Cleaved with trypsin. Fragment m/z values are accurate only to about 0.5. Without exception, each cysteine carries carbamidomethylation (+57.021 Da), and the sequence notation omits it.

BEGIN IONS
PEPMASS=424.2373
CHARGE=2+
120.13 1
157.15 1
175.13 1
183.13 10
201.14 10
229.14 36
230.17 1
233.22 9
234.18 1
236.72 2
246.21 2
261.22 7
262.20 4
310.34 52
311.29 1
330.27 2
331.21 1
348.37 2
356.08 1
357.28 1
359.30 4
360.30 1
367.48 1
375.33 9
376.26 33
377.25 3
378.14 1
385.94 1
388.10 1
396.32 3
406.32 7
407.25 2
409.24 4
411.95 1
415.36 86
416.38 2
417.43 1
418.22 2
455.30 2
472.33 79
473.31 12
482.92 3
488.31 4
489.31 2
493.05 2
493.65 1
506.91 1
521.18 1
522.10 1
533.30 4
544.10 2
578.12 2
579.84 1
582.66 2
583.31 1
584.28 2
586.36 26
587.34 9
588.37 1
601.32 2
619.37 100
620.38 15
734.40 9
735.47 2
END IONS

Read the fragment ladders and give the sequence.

Precursor: m/z 424.2373; charge: 2+; neutral mass: 846.460 Da.

Series: y; read from: C-terminus; start: water plus a proton (19.018):
y2 262.20: +243.18 = possibly D + K/Q, or E + N, or G + W, or R + S
y3 375.33: +113.13 = L/I
y4 472.33: +97.00 = P
y5 619.37: +147.04 = F
y6 734.40: +115.03 = D
End of the y ladder to MH+: 113.07 = L/I

b series, reading in from the N-terminus, initial value a proton (1.007):
b2 229.14: +228.13 = possibly D + L/I, or E + V, or M + P, or N + N
b3 376.26: +147.12 = F
b4 473.31: +97.05 = P
b5 586.36: +113.05 = L/I
Last b ion to whole peptide (MH+, less water): 243.10 = possibly D + K/Q, or E + N, or G + W, or R + S

That gives LDFPL[243.18]; these steps do not settle the rest. Any L could be I.

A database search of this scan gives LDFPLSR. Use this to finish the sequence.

SR weighs 243.133, for the gap of 243.18.
The peptide's calculated mass is 846.460 Da.

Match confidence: 99%
Peak identities: y5 at 619.37, p-H2O(2+) at 415.36, y4 at 472.33, y5(2+) at 310.34, b2 at 229.14, b3 at 376.26, b5 at 586.36, y5+i at 620.38, b4 at 473.31, a2 at 201.14, b5+i at 587.34, y3 at 375.33, y6 at 734.40, y2 at 262.20, b3+i at 377.25, y6+i at 735.47, y4(2+) at 236.72